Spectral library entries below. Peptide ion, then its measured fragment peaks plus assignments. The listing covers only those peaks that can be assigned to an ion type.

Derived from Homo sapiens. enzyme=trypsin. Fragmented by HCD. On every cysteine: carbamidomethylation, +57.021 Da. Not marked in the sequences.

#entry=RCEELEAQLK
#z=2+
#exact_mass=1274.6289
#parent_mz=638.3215
M/Z & I(rel) & Ion \\
1129.528 & 34 & b_9 \\
1101.537 & 25 & a_9 \\
1016.444 & 100 & b_8 \\
988.447 & 21 & a_8 \\
888.387 & 52 & b_7 \\
817.350 & 66 & b_6 \\
789.357 & 11 & a_6 \\
688.310 & 29 & b_5 \\
629.810 & 29 & precursor-NH3 2+ \\
575.221 & 19 & b_4 \\
459.293 & 19 & y_4 \\
444.696 & 21 & b_7 2+ \\
409.179 & 22 & b_6 2+ \\
371.229 & 9 & y_3-NH3 \\
329.148 & 10 & int(EAQ) \\
260.196 & 52 & y_2 \\
147.113 & 71 & y_1 \\
133.043 & 10 & imm C(cam) \\
130.086 & 40 & y_1-NH3 \\
129.102 & 79 & y_1-H2O \\
102.055 & 29 & imm E \\
101.071 & 40 & imm Q \\
Match probability: 0.99